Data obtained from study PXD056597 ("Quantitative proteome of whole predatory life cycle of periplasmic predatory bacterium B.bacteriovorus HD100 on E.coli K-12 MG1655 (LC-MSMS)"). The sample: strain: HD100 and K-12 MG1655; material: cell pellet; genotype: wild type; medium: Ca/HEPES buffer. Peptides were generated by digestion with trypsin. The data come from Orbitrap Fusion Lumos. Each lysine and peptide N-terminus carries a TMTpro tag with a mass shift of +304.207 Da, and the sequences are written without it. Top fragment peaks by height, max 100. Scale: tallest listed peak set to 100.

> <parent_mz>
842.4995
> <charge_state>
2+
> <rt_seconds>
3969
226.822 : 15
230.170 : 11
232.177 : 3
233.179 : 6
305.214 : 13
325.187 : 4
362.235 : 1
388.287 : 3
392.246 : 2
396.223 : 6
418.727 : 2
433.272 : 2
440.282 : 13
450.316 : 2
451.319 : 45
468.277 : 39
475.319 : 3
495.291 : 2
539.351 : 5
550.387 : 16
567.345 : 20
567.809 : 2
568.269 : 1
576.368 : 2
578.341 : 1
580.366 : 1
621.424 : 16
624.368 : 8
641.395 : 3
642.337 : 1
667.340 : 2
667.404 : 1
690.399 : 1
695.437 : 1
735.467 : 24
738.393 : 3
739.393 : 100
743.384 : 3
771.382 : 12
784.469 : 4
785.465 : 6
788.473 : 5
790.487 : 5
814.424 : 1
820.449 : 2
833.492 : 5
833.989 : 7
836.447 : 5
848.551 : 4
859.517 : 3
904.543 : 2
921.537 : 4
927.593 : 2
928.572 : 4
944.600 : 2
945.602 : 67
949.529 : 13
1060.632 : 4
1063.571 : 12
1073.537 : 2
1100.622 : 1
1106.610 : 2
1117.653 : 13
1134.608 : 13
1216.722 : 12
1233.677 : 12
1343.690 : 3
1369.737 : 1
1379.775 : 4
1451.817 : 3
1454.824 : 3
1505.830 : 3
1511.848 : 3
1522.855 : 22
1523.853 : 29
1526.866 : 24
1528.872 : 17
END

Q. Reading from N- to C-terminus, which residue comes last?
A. K = lysine.

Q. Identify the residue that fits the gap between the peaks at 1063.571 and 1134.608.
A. The two peaks differ by 71.037; this matches alanine (A), residue mass 71.037.

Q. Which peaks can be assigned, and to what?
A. 451.319 is y1+; 550.387 is y2+; 621.424 is y3+; 735.467 is y4+; 848.551 is y5+; 945.602 is y6+; 1060.632 is y7+; 1117.653 is y8+; 1216.722 is y9+; 468.277 is b1+; 567.345 is b2+; 624.368 is b3+; 739.393 is b4+; 836.447 is b5+; 949.529 is b6+; 1063.571 is b7+; 1134.608 is b8+; 1233.677 is b9+; 928.572 is y6-NH3+; 1100.622 is y8-NH3+; 440.282 is a1+; 539.351 is a2+; 921.537 is a6+; 1106.610 is a8+; 833.492 is prec-H2O++; 833.989 is prec-NH3++; 325.187 is int. PIN; 396.223 is int. PINA; 495.291 is int. PINAV; 305.214 is cleaved tag

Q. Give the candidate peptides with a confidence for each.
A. YVGDPINAVK
Reliability: 0.99

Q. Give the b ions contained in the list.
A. b1, b2, b3, b4, b5, b6, b7, b8 and b9.